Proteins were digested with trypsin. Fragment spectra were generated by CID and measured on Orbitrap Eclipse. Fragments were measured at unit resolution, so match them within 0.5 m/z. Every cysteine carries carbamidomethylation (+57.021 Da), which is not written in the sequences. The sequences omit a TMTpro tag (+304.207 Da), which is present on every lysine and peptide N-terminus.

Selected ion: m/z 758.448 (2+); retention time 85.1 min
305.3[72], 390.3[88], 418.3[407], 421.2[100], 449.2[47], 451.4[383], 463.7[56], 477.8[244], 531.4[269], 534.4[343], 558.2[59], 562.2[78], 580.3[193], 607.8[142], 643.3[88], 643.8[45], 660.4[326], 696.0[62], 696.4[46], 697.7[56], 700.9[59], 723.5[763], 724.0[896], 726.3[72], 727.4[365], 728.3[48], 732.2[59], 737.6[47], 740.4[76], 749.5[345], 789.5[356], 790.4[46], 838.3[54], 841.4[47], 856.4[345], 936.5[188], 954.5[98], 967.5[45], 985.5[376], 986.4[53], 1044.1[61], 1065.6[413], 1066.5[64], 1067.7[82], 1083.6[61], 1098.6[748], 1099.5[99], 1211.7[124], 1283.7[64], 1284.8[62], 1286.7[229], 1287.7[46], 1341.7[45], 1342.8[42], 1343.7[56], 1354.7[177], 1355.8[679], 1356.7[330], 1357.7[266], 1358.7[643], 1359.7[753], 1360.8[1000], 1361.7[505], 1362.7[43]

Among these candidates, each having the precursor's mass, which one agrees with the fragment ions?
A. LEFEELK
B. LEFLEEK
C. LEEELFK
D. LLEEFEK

D: LLEEFEK. Per candidate, the matched b and y ions number 4 for A, 6 for B, 5 for C and 12 for D.

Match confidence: 99%
Fragment annotation:
390.3  a1
418.3  b1
451.4  y1
531.4  b2
562.2  y2-H2O
580.3  y2
660.4  b3
727.4  y3
728.3  y3 isotope
749.5  prec-H2O++
789.5  b4
790.4  b4 isotope
856.4  y4
936.5  b5
967.5  y5-H2O
985.5  y5
986.4  y5 isotope
1065.6  b6
1066.5  b6 isotope
1098.6  y6
1099.5  y6 isotope